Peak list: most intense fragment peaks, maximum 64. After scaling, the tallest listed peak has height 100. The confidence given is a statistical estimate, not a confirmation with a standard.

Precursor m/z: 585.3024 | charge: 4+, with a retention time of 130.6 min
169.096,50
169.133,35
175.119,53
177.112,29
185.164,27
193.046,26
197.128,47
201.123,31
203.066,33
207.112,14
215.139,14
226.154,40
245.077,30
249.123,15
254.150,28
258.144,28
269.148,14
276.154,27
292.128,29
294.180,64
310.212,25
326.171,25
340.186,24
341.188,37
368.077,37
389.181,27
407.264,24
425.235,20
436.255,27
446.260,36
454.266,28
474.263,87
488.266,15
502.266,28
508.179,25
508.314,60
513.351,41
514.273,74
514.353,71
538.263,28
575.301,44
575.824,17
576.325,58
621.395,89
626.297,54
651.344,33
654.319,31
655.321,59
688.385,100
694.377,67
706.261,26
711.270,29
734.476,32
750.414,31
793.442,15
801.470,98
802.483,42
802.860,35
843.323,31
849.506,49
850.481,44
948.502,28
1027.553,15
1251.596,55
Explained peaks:
- y2, 294.180
- y3, 407.264
- y4, 508.314
- y5, 621.395
- y6, 734.476
- y7, 849.506
- b10(2+), 514.273
- b15(2+), 802.860
What it could be:
  KATKPEVASDMSDEDIITIFK (high, 90%)
Formula: C102H168N24O36S | Monoisotopic mass: 2337.1774 Da | Matched intensity: 17% | Bond coverage: 7 of 20 | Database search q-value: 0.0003 | Source protein: Cell division control protein 53 (CDC53, Q12018) | Protein positions: 449-469 | Residues the ladder does not order: K1-D10, M11-E14, F20-K21

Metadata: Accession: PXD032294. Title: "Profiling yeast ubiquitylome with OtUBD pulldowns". Sample species: Saccharomyces cerevisiae. Experimental condition: material: whole cell lysate, affinity pulldown eluate; medium: YPD; time: mid-exponential phase. The peptides result from digestion with trypsin. Analysis was carried out on Q Exactive.